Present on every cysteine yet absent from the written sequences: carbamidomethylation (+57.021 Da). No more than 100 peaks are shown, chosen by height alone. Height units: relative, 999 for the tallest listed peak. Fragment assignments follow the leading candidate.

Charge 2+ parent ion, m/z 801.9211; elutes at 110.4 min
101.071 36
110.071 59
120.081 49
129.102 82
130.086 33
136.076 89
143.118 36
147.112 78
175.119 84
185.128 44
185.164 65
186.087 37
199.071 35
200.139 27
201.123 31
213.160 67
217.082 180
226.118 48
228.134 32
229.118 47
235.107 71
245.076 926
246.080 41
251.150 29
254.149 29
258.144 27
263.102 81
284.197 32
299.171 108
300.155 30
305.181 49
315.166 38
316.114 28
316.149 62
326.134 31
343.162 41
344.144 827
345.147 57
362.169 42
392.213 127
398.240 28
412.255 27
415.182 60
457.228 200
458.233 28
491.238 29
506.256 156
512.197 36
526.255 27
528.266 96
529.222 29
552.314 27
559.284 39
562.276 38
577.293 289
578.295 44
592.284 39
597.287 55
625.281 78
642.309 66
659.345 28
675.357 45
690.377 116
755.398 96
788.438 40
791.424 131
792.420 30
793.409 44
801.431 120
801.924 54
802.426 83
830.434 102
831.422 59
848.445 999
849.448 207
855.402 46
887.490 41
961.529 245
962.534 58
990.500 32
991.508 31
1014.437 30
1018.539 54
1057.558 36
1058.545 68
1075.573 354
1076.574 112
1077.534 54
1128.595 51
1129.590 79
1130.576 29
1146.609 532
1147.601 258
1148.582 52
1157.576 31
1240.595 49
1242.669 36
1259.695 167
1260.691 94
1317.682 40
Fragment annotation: 147.112 [y1] | 305.181 [y3] | 392.213 [y4] | 506.256 [y5] | 577.293 [y6] | 690.377 [y7] | 791.424 [y8] | 848.445 [y9] | 961.529 [y10] | 1075.573 [y11] | 1146.609 [y12] | 1259.695 [y13] | 245.076 [b2] | 344.144 [b3] | 457.228 [b4] | 528.266 [b5] | 642.309 [b6] | 755.398 [b7] | 129.102 [y1-H2O] | 130.086 [y1-NH3] | 559.284 [y6-H2O] | 830.434 [y9-H2O] | 831.422 [y9-NH3] | 1057.558 [y11-H2O] | 1058.545 [y11-NH3] | 1128.595 [y12-H2O] | 1129.590 [y12-NH3] | 1242.669 [y13-NH3] | 326.134 [b3-H2O] | 625.281 [b6-NH3] | 217.082 [a2] | 316.149 [a3] | 793.409 [parent-NH3++] | 801.924 [parent++] | 185.128 [internal IA] | 185.164 [internal VI-CO] | 186.087 [internal AN] | 200.139 [internal NI-CO] | 201.123 [internal EV-CO] | 213.160 [internal VI] | 228.134 [internal NI] | 229.118 [internal EV] | 284.197 [internal VIA] | 299.171 [internal IAN] | 398.240 [internal VIAN] | 412.255 [internal IANI] | 246.080 [b2 isotope] | 345.147 [b3 isotope] | 458.233 [b4 isotope] | 578.295 [y6 isotope] | 792.420 [y8 isotope] | 802.426 [parent++ isotope] | 849.448 [y9 isotope] | 962.534 [y10 isotope] | 1076.574 [y11 isotope] | 1260.691 [y13 isotope]
Top candidate: DEVIANIGTIANSGTK
Confidence in the match: 99%
Elemental formula: C67H115N19O26 | Mass error: +1.0 ppm | Matched intensity: 78% | Order not shown by the fragments: D1-E2, G14-T15

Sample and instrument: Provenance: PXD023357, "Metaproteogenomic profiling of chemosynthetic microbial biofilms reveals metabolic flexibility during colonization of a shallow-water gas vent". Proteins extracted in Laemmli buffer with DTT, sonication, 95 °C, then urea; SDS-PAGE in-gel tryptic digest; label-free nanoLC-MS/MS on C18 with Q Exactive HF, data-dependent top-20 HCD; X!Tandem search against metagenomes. Conditions of this sample: organism: microbial mat metagenome (Epsilon- and Gammaproteobacteria); material: filamentous microbial biofilm; setting: shallow-water marine gas vent, about 3 m depth; extract: total protein, Laemmli buffer and urea, in-gel trypsin digest; method: label-free nanoLC-MS/MS, C18, Q Exactive HF, data-dependent acquisition. Proteolysis: trypsin.